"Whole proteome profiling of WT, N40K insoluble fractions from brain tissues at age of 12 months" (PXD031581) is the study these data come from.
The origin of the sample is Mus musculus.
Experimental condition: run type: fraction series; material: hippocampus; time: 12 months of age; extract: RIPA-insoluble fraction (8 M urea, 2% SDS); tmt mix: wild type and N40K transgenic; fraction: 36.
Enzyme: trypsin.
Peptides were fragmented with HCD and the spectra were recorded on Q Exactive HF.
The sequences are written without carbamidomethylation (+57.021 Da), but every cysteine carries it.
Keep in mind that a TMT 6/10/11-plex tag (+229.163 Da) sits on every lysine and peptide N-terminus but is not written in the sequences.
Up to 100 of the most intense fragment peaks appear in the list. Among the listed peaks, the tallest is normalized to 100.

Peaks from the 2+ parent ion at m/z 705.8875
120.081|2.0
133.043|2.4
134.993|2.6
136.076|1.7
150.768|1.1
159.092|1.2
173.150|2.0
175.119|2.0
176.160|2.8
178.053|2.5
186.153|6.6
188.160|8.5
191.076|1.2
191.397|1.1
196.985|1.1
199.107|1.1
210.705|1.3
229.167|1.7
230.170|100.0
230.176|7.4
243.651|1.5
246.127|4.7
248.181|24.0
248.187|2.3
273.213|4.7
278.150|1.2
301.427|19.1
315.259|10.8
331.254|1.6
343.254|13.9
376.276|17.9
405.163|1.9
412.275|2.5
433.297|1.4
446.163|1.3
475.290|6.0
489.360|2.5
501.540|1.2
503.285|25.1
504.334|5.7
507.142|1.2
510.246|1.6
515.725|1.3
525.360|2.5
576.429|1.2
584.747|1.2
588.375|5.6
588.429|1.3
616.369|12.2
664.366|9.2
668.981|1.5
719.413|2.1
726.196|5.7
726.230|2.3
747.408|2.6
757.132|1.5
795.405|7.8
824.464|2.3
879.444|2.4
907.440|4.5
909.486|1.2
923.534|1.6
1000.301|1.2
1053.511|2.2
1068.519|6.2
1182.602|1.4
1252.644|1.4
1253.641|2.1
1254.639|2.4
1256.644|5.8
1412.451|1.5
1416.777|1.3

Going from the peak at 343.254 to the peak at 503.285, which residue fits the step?
The spacing of 160.031 matches cysteine (C) with carbamidomethylation, whose residue mass is 160.031.

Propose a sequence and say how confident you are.
LCLMCQK
Conf.: almost certain, 99%

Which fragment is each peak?
230.170 [intact tag], 503.285 [b2+], 376.276 [y1+], 343.254 [b1+], 616.369 [b3+], 315.259 [a1+], 664.366 [y3+], 795.405 [y4+], 1068.519 [y6+], 475.290 [a2+], 504.334 [y2+], 588.375 [a3+], 907.440 [b5+], 747.408 [b4+], 879.444 [a5+], 133.043 [immonium C(cam)], 719.413 [a4+], 405.163 [int CLM]

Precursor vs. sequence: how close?
Error in ppm: +0.4 (calculated m/z 705.8872).

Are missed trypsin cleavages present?
No site was missed.

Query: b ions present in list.
b1, b2, b3, b4 and b5.